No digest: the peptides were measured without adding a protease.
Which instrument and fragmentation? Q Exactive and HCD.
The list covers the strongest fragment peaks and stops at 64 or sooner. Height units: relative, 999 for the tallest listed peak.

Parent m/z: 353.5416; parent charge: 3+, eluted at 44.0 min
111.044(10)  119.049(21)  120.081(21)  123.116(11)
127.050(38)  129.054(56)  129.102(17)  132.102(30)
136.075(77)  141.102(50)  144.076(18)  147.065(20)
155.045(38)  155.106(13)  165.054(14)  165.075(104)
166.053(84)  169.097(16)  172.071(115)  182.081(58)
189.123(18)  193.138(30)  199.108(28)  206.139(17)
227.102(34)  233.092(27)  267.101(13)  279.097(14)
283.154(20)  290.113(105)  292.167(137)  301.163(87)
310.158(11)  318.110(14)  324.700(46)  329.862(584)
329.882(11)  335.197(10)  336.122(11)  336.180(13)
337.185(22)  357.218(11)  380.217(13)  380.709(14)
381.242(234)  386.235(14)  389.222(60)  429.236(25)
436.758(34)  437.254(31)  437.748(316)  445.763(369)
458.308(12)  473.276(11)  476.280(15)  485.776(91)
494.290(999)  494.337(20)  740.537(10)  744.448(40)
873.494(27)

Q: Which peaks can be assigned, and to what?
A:
m/z 120.081: immonium F
m/z 132.102: y1
m/z 141.102: a2
m/z 169.097: b2
m/z 189.123: y2
m/z 199.108: internal PE-CO
m/z 227.102: internal PE
m/z 329.862: y8(3+)
m/z 381.242: y6(2+)
m/z 436.758: y7-H2O(2+)
m/z 437.254: y7-NH3(2+)
m/z 445.763: y7(2+)
m/z 458.308: y4
m/z 485.776: y8-NH3(2+)
m/z 494.290: y8(2+)
m/z 744.448: y6-NH3
m/z 873.494: y7-NH3

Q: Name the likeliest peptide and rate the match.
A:
#1 APEFRRLGL, 99%